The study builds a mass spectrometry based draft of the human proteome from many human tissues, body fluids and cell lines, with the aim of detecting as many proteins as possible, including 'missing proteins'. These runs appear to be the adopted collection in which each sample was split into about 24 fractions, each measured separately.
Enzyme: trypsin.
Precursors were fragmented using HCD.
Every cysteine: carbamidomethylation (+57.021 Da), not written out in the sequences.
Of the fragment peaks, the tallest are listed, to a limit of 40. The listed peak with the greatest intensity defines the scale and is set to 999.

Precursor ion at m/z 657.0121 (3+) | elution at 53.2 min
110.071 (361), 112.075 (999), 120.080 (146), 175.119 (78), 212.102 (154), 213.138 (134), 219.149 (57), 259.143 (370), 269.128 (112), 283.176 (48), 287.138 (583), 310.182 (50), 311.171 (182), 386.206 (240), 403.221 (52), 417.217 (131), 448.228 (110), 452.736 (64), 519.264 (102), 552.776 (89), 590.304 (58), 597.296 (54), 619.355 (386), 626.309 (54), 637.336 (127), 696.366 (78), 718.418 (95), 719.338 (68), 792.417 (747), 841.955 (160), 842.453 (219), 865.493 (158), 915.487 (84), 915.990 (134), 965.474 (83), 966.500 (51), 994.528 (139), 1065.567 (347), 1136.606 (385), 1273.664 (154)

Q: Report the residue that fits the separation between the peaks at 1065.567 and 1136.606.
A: The observed gap, 71.039, agrees with the residue mass of alanine (A), 71.037.

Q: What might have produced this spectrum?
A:
- (+42.01)-PFVPNVHAAEFVPSFLR	99%

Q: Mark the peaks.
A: 175.119 [y1 +R]; 619.355 [y5]; 310.182 [y5++]; 718.418 [y6 +V]; 865.493 [y7 +F]; 994.528 [y8 +E]; 1065.567 [y9 +A]; 1136.606 [y10 +A]; 1273.664 [y11 +H]; 637.336 [y11++]; 792.417 [y14++ +PNV]; 841.955 [y15++ +V]; 915.487 [y16++ +F]; 287.138 [b2 +(+42.01)-PF]; 386.206 [b3 +V]; 597.296 [b5 +PN]; 696.366 [b6 +V]; 417.217 [b7++ +H]; 452.736 [b8++ +A]; 552.776 [b10++ +AE]; 626.309 [b11++ +F]; 269.128 [b2-H2O]; 112.075 [a1]; 259.143 [a2]; 212.102 [internal PN]; 311.171 [internal VPN]; 448.228 [internal PNVH]; 519.264 [internal PNVHA]; 590.304 [internal PNVHAA]; 110.071 [Imm-H]; 120.080 [Imm-F]; 842.453 [y15++ iso1]; 915.990 [y16++ iso1]

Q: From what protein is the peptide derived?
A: Eukaryotic peptide chain release factor GTP-binding subunit ERF3B (GSPT2, Q8IYD1), residues 58 to 74.